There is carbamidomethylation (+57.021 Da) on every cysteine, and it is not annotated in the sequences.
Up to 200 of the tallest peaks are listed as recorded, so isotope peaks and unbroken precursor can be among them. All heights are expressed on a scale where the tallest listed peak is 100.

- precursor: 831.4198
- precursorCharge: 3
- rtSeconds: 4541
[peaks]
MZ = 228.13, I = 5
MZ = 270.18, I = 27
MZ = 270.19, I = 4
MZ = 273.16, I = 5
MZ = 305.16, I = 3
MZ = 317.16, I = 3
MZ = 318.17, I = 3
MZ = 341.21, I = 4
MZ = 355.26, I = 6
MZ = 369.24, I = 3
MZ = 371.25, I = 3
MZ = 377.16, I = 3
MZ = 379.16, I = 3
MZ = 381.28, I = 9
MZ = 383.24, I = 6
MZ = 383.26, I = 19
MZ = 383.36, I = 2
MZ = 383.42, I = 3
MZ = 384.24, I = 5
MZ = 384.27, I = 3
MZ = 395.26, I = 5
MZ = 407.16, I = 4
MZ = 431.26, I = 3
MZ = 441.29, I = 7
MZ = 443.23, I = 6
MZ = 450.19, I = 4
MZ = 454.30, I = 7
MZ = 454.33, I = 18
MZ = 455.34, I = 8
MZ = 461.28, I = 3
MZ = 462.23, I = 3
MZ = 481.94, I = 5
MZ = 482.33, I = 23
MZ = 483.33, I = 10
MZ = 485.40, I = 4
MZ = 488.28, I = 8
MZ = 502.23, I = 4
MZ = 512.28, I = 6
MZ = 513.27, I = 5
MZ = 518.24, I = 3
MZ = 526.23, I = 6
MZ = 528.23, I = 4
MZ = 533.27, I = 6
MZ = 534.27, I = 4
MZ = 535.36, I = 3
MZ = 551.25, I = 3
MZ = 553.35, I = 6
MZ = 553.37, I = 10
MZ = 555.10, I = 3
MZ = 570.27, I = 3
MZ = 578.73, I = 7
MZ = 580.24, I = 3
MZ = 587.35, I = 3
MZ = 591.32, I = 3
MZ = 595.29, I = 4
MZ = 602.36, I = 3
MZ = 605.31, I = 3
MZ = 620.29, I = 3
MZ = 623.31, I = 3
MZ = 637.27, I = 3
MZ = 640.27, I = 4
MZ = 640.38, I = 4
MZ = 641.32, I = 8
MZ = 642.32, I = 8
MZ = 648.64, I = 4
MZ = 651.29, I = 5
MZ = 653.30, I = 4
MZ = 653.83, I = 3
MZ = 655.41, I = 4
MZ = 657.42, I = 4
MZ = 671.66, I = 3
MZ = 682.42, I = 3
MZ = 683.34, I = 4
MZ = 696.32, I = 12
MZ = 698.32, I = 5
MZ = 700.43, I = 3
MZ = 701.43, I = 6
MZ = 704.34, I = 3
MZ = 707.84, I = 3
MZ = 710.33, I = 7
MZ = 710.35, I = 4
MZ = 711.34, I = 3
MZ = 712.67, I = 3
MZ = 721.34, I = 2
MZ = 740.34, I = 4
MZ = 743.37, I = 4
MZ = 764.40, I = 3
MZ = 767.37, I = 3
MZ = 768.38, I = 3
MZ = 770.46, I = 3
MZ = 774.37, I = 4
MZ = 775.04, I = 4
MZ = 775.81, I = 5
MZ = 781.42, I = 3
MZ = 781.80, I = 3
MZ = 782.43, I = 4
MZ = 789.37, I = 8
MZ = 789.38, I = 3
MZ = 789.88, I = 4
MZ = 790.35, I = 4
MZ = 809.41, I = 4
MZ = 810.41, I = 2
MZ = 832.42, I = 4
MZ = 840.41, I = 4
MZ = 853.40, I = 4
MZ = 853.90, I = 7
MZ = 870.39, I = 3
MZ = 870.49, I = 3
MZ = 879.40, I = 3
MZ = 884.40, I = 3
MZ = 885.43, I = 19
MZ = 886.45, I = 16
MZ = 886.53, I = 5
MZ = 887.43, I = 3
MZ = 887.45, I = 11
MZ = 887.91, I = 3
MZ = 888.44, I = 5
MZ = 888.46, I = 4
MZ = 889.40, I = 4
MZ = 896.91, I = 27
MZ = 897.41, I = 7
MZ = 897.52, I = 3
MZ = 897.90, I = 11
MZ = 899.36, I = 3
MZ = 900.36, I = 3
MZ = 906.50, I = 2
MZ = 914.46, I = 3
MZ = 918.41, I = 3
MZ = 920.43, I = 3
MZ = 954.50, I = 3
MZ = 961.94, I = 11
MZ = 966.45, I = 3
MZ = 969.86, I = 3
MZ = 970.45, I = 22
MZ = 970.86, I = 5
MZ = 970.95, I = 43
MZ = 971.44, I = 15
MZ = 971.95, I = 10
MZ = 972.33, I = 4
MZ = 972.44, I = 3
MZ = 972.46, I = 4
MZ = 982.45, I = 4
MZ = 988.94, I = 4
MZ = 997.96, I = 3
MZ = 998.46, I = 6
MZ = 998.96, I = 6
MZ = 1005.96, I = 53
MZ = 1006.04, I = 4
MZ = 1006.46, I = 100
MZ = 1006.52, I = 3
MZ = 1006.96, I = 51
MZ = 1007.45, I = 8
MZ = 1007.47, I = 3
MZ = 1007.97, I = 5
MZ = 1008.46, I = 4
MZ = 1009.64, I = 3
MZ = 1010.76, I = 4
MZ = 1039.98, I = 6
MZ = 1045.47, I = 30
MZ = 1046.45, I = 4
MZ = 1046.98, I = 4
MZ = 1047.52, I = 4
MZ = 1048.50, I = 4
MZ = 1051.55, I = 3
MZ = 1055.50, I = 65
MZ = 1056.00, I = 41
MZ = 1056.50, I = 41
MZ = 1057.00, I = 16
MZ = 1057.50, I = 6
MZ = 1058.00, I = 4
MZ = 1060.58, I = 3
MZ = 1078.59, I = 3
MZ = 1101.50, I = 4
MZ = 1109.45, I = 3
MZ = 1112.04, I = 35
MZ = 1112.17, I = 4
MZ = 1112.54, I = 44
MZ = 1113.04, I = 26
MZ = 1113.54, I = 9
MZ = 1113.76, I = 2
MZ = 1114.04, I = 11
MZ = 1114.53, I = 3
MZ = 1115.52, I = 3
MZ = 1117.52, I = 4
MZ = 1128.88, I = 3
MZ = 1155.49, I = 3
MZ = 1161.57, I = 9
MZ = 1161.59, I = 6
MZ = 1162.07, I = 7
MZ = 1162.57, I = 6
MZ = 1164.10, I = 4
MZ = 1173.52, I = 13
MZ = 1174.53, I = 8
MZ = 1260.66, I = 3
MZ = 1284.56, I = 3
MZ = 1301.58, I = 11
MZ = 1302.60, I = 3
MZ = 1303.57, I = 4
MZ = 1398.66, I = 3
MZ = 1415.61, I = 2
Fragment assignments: b3 = 270.18 | internal-SQY = 379.16 | y3 = 383.24 | b4 = 383.26 | internal-LVAF = 431.26 | a5 = 454.33 | b5 = 482.33 | b5 isotope = 483.33 | y4 = 512.28 | internal-FSQY = 526.23 | internal-QYLQ = 533.27 | internal-QYLQ isotope = 534.27 | b6-H2O = 535.36 | b6 = 553.37 | y5-H2O = 623.31 | internal-PFEEH = 640.27 | y5 = 641.32 | y10^2+ = 651.29 | b7-H2O = 682.42 | b7 = 700.43 | y11^2+ = 707.84 | y12^2+ = 789.37 | y13^2+ = 853.40 | y13^2+ isotope = 853.90 | y7 = 885.43 | y7 isotope = 886.45 | y7 2nd isotope = 887.45 | y14-H2O^2+ = 887.91 | y7 3rd isotope = 888.44 | y7 3rd isotope = 888.46 | y14^2+ = 896.91 | y14^2+ isotope = 897.41 | b9-H2O = 897.52 | y15-NH3^2+ = 961.94 | y15^2+ = 970.45 | y15^2+ isotope = 970.95 | y15^2+ 2nd isotope = 971.44 | y15^2+ 3rd isotope = 971.95 | y16^2+ = 1005.96 | y16^2+ isotope = 1006.46 | y16^2+ 2nd isotope = 1006.96 | y16^2+ 3rd isotope = 1007.47 | y8 = 1045.47 | y17-NH3^2+ = 1046.98 | y17^2+ = 1055.50 | y17^2+ isotope = 1056.00 | y17^2+ 2nd isotope = 1056.50 | y17^2+ 3rd isotope = 1057.00 | b10-H2O = 1060.58 | b10 = 1078.59 | y18^2+ = 1112.04 | y18^2+ isotope = 1112.54 | y18^2+ 2nd isotope = 1113.04 | y18^2+ 3rd isotope = 1113.54 | y19^2+ = 1161.57 | y19^2+ isotope = 1162.07 | y19^2+ 2nd isotope = 1162.57 | y9 = 1173.52 | y9 isotope = 1174.53 | y10-NH3 = 1284.56 | y10 = 1301.58
Interpretation: GLVLVAFSQYLQQCPFEEHVK
Confidence: 99%
Modifications: only the fixed ones | Formula: C115H174N28O32S | Calculated monoisotopic mass: 2491.2570 Da | Error: -7.8 ppm | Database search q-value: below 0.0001 | Order taken from the database: G1-L2, P15-F16, H19-K21

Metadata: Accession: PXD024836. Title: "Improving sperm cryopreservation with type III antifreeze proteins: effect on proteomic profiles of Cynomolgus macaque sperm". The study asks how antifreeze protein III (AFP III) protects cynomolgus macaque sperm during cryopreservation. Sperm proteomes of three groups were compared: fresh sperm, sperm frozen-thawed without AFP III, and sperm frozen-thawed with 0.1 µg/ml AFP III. Conditions of this sample: organism: Macaca fascicularis; material: sperm. Enzyme: trypsin. The measurements were made on timsTOF Pro.